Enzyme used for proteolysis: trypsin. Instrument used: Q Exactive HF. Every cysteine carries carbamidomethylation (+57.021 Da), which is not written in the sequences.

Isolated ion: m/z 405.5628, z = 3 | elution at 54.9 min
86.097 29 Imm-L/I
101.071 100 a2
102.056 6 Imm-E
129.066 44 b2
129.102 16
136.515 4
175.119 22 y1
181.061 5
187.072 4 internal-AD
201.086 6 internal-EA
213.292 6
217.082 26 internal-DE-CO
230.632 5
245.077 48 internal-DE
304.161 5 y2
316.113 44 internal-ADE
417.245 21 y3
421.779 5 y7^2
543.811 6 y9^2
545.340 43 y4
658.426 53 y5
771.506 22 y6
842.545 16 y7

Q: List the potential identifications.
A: GADEAILKLER 99%

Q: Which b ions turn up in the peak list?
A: b2.

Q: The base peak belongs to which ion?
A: m/z: 101.071 | Ion: a2 | Description: the first 2 residues (GA), charge 1+, minus CO